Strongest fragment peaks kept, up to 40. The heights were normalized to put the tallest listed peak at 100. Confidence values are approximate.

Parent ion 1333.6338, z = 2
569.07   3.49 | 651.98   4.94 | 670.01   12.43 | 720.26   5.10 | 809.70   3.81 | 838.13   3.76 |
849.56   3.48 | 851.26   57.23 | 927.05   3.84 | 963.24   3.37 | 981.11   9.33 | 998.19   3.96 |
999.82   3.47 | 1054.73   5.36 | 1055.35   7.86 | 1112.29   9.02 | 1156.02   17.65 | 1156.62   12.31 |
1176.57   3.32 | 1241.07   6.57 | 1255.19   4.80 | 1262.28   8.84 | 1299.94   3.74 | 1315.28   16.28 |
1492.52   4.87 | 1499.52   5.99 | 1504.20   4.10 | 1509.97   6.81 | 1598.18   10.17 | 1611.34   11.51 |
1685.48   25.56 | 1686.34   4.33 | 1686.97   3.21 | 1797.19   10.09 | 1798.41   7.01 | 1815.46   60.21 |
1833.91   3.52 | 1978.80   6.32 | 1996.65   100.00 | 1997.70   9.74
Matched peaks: y7 851.26, y8 998.19, y9 1055.35, y10 1156.02, y11 1255.19, y13 1499.52, y15 1685.48, y18 1996.65, y21(2+) 1112.29, b7 670.01, b16 1611.34, b18 1815.46, y18-H2O 1978.80, b7-H2O 651.98, b10-H2O 963.24, b15-H2O 1492.52, b10 or y8-NH3 981.11, y15 M+1 1686.34, y18 M+1 1997.70
Best hit: ALEEAGVPTISVEDVTGFPEM[+15.9949]MDGR (50%) or ALEEAGVPTISVEDVTGFPEMM[+15.9949]DGR (50%)
Protein's organism: Trichococcus patagoniensis
Precursor neutral mass: 2665.253 Da

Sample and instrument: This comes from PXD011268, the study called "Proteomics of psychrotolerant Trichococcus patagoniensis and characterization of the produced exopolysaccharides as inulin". Organism(s): Trichococcus patagoniensis. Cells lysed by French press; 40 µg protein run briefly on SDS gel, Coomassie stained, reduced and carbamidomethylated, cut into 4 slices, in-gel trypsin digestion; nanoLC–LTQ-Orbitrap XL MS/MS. Sample conditions: strain: DSM 18806T; material: cells; treatment: growth at 30 °C; extract: French press lysate, in-gel tryptic digest; fraction: gel slice b. Proteins were digested with trypsin. Fragmentation was done with CID. Fragment tolerance: 0.5 m/z.